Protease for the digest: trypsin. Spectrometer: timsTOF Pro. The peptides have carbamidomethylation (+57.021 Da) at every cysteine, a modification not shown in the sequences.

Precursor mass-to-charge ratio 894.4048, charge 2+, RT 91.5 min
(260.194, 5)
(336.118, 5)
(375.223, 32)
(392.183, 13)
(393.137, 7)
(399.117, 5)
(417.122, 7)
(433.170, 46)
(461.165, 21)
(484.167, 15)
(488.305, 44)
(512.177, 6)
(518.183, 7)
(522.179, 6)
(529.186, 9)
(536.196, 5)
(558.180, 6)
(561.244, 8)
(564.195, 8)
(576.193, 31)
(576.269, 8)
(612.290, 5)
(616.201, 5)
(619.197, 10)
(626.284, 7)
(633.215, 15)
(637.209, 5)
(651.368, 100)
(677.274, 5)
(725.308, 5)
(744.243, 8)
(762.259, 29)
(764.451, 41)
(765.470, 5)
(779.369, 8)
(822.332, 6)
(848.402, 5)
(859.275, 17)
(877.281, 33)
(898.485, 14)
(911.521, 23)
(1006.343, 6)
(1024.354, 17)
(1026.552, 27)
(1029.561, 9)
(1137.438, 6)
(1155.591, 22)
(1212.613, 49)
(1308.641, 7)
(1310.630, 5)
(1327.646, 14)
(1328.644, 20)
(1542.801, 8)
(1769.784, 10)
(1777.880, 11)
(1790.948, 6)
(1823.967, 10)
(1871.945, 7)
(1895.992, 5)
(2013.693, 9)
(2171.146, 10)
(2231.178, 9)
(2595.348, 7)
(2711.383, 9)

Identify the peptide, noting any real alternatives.
[Gln->pyro-Glu]-QEGYDGEDFLYLDLK
Match confidence: confident, 99%

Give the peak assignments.
260.194 = y2 | 336.118 = internal-GYD | 375.223 = y3 | 392.183 = internal-YLD | 393.137 = internal-GYDG | 417.122 = internal-DGED | 433.170 = a4 | 461.165 = b4 | 488.305 = y4 | 558.180 = b5-18 | 576.193 = b5 | 633.215 = b6 | 651.368 = y5 | 744.243 = b7-18 | 762.259 = b7 | 764.451 = y6 | 859.275 = b8-18 | 877.281 = b8 | 911.521 = y7 | 1006.343 = b9-18 | 1024.354 = b9 | 1026.552 = y8 | 1137.438 = b10 | 1155.591 = y9 | 1212.613 = y10 | 1310.630 = y11-17 | 1327.646 = y11 | 1328.644 = y11 13C

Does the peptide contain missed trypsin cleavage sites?
Missed sites: 0.

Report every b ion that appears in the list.
b4, b5, b6, b7, b8, b9 and b10.